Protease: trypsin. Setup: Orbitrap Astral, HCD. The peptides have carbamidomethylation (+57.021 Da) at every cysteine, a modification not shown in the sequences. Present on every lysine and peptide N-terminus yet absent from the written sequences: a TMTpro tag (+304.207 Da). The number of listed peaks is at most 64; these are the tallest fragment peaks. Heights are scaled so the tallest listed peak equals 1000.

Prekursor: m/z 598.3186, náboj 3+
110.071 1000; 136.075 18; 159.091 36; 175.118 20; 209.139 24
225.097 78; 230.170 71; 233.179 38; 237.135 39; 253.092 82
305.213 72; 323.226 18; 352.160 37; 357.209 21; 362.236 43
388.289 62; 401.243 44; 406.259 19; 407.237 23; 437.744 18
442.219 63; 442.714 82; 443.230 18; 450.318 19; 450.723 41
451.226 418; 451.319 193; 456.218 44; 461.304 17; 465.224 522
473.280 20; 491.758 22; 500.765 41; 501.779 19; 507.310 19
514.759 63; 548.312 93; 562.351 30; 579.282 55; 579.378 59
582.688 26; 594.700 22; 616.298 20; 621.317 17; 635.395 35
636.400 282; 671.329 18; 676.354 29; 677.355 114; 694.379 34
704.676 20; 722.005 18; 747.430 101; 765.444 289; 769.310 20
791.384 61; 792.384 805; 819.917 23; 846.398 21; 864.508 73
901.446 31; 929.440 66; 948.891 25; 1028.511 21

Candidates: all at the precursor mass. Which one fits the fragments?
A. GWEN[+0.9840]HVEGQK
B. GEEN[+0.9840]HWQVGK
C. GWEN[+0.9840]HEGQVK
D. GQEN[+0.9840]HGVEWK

The answer is A. Count the b and y ions that match: 14 for A, 2 for B, 8 for C and 2 for D.

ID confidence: 0.99
Peak annotations:
110.071	imm H
792.384	b4
465.224	b5 2+
765.444	y4
636.400	y3
451.319	y1
677.355	b3
747.430	y4-H2O
548.312	b2
253.092	int. N[+0.9840]H
225.097	int. N[+0.9840]H-CO
864.508	y5
305.213	intact tag
929.440	b5
514.759	b6 2+
579.378	y2
579.282	b7 2+
456.218	b5-H2O 2+
362.236	b1
237.135	int. HV
352.160	int. N[+0.9840]HV
159.091	imm W
901.446	a5
562.351	y2-NH3
209.139	int. HV-CO
1028.511	b6